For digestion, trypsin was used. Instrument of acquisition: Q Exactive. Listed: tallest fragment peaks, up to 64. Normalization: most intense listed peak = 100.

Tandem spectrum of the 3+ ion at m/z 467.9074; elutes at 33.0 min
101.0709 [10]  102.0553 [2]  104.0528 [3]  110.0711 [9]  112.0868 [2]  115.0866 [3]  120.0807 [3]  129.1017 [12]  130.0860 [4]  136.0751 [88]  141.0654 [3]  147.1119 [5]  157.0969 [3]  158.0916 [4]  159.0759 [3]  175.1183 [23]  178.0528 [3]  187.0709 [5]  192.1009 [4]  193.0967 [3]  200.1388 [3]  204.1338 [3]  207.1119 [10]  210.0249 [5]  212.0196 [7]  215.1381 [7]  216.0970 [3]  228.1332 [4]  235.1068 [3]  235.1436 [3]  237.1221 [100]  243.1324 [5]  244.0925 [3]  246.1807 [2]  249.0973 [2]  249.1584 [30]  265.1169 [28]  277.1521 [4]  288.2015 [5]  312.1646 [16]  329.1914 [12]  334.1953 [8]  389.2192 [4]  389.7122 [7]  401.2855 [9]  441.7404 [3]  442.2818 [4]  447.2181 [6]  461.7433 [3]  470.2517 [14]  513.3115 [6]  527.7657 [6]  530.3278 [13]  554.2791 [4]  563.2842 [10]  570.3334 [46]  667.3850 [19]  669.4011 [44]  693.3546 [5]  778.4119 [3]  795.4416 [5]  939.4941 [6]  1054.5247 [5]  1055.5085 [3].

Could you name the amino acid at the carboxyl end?
The residue is arginine (R).

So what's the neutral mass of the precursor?
The calculation (m/z − 1.00728) × 3 returns 1400.700 Da.

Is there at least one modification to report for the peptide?
No, nothing to report.

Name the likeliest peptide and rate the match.
1. LYADGSQHELIR - very high, 99%

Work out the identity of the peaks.
101.0709 immonium Q | 102.0553 immonium E | 110.0711 immonium H | 112.0868 immonium R-NH3 | 136.0751 immonium Y | 158.0916 y1-NH3 | 159.0759 AD-CO internal | 175.1183 y1 | 187.0709 AD internal | 207.1119 YA-CO internal | 215.1381 EL-CO internal | 216.0970 SQ internal | 235.1068 YA internal | 243.1324 EL internal | 244.0925 ADG internal | 249.1584 a2 | 277.1521 b2 | 288.2015 y2 | 334.1953 y5 2+ | 389.2192 y6-H2O 2+ | 389.7122 y6-NH3 2+ | 401.2855 y3 | 441.7404 y7 2+ | 461.7433 y8-NH3 2+ | 470.2517 y8 2+ | 527.7657 y9 2+ | 530.3278 y4 | 554.2791 y10-H2O 2+ | 563.2842 y10 2+ | 667.3850 y5 | 778.4119 y6-NH3 | 795.4416 y6 | 939.4941 y8 | 1054.5247 y9
Probably mixed in: TYVGALPGR, charge 2, m/z 467.26; its peaks: 265.1169 b2 | 329.1914 y3 | 513.3115 y5 | 570.3334 y6 | 669.4011 y7